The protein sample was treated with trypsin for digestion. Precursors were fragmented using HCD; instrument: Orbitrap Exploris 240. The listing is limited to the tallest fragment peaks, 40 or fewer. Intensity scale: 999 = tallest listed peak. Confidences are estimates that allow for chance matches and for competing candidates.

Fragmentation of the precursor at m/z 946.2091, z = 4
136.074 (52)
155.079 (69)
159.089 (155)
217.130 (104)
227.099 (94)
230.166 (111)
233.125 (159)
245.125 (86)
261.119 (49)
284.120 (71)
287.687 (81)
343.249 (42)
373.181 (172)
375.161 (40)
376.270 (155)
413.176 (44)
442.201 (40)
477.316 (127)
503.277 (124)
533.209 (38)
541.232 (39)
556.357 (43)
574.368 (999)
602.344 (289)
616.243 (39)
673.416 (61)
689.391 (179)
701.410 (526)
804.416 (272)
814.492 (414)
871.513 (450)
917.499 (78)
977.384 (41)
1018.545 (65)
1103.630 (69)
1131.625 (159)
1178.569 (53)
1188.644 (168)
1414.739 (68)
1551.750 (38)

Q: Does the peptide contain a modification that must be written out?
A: Yes, a TMT 6/10/11-plex tag on the N-terminus, carbamidomethylation on C2, carbamidomethylation on C21 and a TMT 6/10/11-plex tag on K28.

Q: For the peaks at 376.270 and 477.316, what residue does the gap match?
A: For a gap of 101.046, the match is threonine (T), with residue mass 101.048.

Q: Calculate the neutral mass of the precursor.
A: 3780.807 Da, calculated as (m/z − 1.00728) × 4.

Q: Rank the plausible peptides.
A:
1. [+229.1629]-LC[+57.0215]VVLGPYGPEWQENPYPFQC[+57.0215]TIDDPTK[+229.1629] - confident, 99%

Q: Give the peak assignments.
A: 136.074: imm Y, 155.079: GP internal, 159.089: imm W, 217.130: PF-CO internal, 227.099: PE internal, 230.166: whole tag, 233.125: PY-CO internal, 245.125: PF internal, 261.119: PY internal, 284.120: GPE internal, 287.687: y3^2+, 343.249: b1, 373.181: PFQ internal, 375.161: NPY internal, 376.270: y1, 413.176: PEW internal, 477.316: y2, 503.277: b2, 533.209: PFQC[+57.0215] internal, 541.232: PEWQ internal, 556.357: y3-H2O, 574.368: y3, 602.344: b3, 673.416: a4, 689.391: y4, 701.410: b4, 804.416: y5, 814.492: b5, 871.513: b6, 917.499: y6, 1018.545: y7, 1103.630: a8, 1131.625: b8, 1178.569: y8, 1188.644: b9, 1414.739: b11

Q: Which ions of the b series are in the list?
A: b1, b2, b3, b4, b5, b6, b8, b9 and b11.

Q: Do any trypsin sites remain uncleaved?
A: There are none.